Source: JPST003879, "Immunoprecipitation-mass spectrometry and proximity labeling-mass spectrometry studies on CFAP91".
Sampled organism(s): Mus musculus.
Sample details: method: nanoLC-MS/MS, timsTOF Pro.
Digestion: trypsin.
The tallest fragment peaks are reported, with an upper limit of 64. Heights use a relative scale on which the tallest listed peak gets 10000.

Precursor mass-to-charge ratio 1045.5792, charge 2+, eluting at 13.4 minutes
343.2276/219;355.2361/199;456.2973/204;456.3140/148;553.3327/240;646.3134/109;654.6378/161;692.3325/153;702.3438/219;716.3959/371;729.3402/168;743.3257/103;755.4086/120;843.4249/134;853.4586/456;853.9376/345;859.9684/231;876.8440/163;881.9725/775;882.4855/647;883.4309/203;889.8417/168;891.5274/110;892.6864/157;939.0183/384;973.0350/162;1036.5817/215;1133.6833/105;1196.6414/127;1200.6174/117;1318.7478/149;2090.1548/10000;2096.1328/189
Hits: {"TLLGPAYGSPIEHAQVLPVK": "90%"}
Modifications: none
Precursor mass error: -6.4 ppm
Intensity explained: 74%
Bond coverage: 8 of 19
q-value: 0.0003
Protein: Cilia- and flagella-associated protein 251 (Cfap251, E9Q743)
Residues: 983-1002
Neutral mass: 2089.144 Da
Stretches of unproven order: T1-L3, P5-A6, G8-P10, I11-E12, H13-V16, P18-K20
Fragment annotation:
343.2276,y3
456.3140,y4
553.3327,b6
716.3959,b7
755.4086,b8-H2O
853.4586,y16^2+
881.9725,y17^2+
891.5274,y8
1036.5817,p-H2O^2+
1133.6833,y10
2090.1548,p